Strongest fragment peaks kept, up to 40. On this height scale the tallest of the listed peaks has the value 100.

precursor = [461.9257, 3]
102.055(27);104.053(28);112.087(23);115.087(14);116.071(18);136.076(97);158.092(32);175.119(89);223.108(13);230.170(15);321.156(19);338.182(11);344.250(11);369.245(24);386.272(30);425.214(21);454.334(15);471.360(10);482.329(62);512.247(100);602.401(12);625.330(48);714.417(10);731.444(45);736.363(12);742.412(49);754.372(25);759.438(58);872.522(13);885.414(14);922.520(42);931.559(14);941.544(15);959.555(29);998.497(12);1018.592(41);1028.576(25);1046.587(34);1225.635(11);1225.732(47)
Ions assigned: E immonium (102.06), M immonium (104.05), R-NH3 immonium (112.09), Y immonium (136.08), y_1-NH3 (158.09), y_1 (175.12), whole tag (230.17), y_2-NH3 (321.16), y_2 (338.18), b_1 (386.27), y_3 (425.21), a_2 (471.36), b_2-NH3 (482.33), y_4 (512.25), a_3 (602.40), y_5 (625.33), a_4 (731.44), y_6-H2O (736.36), b_4-NH3 (742.41), y_6 (754.37), b_4 (759.44), b_5 (872.52), y_7 (885.41), a_6 (931.56), b_6-H2O (941.54), b_6 (959.56), y_8 (998.50), a_7 (1018.59), b_7-H2O (1028.58), b_7 (1046.59)
Best match: [TMT6plex]-RLMEISSYR - near certain
Mods: a TMT 6/10/11-plex tag on the N-terminus
Molecular formula: C57[13C]4H103N16[15N]O17S
Calculated monoisotopic mass: 1382.7543 Da
Mass error: +0.7 ppm
Intensity explained: 83%
Bond coverage: 8 of 8
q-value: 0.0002
Species: Staphylococcus aureus

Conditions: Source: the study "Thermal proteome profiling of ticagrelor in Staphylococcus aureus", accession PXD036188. The sample originates from Staphylococcus aureus. Two-dimensional thermal proteome profiling (temperature and ticagrelor concentration) was used to find proteins whose stability or abundance changes when Staphylococcus aureus lysate or live cells are exposed to the antiplatelet drug ticagrelor. This was part of a study of drug combinations in Gram-positive bacteria, where ticagrelor synergised with cationic antibiotics. Cleavage enzyme: trypsin. Note that the instrument was Q Exactive.